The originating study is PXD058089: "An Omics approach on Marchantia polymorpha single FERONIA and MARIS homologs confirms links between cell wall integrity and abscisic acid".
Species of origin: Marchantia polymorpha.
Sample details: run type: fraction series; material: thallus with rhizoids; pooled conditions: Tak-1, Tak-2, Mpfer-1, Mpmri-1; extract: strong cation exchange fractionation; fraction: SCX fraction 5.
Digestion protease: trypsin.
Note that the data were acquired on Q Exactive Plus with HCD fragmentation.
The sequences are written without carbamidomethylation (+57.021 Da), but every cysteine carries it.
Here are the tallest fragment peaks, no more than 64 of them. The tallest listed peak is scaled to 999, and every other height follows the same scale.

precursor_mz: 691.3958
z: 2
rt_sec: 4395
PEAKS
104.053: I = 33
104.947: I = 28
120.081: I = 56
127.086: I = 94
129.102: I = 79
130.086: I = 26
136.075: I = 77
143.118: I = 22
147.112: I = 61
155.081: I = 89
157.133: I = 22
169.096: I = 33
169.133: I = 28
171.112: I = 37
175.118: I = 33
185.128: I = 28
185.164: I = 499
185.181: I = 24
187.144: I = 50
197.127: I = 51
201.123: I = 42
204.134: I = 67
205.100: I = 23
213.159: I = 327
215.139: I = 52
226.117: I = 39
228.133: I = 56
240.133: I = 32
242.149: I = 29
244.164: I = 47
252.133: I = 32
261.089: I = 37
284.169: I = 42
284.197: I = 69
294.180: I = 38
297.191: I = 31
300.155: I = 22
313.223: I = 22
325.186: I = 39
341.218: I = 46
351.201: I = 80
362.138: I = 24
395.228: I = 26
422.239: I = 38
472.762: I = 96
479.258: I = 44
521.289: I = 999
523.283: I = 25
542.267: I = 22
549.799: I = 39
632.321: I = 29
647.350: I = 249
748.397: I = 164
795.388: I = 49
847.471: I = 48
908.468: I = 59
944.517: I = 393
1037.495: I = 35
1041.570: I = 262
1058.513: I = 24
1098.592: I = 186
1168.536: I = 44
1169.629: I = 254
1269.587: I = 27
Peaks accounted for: 147.112 is y(1) | 204.134 is y(2) | 351.201 is y(3) | 422.239 is y(4) | 479.258 is y(5) | 647.350 is y(7) | 748.397 is y(8) | 847.471 is y(9) | 944.517 is y(10) | 472.762 is y(10)^2 | 1041.570 is y(11) | 521.289 is y(11)^2 | 1098.592 is y(12) | 549.799 is y(12)^2 | 1169.629 is y(13) | 213.159 is b(2) | 284.197 is b(3) | 341.218 is b(4) | 129.102 is y(1)-H2O | 130.086 is y(1)-NH3 | 185.164 is a(2) | 313.223 is a(4) | 127.086 is internal GP-CO | 155.081 is internal GP | 157.133 is internal IA-CO | 169.096 is internal PA | 169.133 is internal PV-CO | 185.128 is internal IA | 197.127 is internal PV | 201.123 is internal VT | 226.117 is internal AGP | 242.149 is internal IAG | 252.133 is internal GPP | 294.180 is internal PPV | 395.228 is internal PPVT | 523.283 is internal PVTPAG | 120.081 is imm F
Best candidate: VIAGPPVTPAGAFGK (prob. 99%)
Modifications: none
Elemental formula: C65H104N16O17
Calculated monoisotopic mass: 1380.7765 Da
Cleavages seen: 12 of 14
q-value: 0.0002
Protein match: MPN domain-containing protein (AXG93_1817s1060, A0A176VLR1)
Measured neutral mass: 1380.777 Da
Order taken from the database: V1-I2, P9-A10